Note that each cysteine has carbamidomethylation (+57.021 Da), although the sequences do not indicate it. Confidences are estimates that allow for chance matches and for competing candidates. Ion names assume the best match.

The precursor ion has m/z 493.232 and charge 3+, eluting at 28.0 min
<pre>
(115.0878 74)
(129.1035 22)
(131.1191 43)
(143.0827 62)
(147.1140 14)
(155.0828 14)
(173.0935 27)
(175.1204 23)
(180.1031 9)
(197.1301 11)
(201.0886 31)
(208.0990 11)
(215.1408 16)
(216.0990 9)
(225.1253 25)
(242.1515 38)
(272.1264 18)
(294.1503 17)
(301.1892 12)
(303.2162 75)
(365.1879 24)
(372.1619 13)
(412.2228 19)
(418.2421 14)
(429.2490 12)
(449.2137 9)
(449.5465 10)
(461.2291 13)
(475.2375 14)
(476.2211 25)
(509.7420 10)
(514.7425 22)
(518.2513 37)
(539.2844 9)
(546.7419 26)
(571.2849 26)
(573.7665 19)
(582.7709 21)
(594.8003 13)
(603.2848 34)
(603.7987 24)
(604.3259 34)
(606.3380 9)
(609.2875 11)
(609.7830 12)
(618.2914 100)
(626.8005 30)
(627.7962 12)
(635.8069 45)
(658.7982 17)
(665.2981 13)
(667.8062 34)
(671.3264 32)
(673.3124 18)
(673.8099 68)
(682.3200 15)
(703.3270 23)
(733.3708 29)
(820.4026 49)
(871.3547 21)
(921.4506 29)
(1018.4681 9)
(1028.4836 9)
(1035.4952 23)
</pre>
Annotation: 175.12 -> y1 +R, 303.22 -> y2 +K, 418.24 -> y3 +D, 604.33 -> y4 +W, 733.37 -> y5 +E, 820.40 -> y6 +S, 921.45 -> y7 +T, 461.23 -> y7 2+, 1035.50 -> y8 +N, 518.25 -> y8 2+, 582.77 -> y9 2+ +E, 618.29 -> y10 2+ +A, 682.32 -> y11 2+ +Q, 242.15 -> b2 +LQ, 294.15 -> y4-NH3 2+, 1018.47 -> y8-NH3, 509.74 -> y8-NH3 2+, 573.77 -> y9-H2O 2+, 609.29 -> y10-H2O 2+, 609.78 -> y10-NH3 2+, 673.31 -> y11-H2O 2+, 673.81 -> y11-NH3 2+, 225.13 -> b2-NH3, 173.09 -> int(AE-CO), 201.09 -> int(AE), 216.10 -> int(NT)
Putative IDs:
#1 LQAENTSEWDKR with an M+1 precursor (fairly high)
Modifications: none
Elemental formula: C62H97N19O23
Calculated monoisotopic mass: 1475.7005 Da

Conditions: organism=Homo sapiens. Protease: trypsin. The experiment used HCD for fragmentation.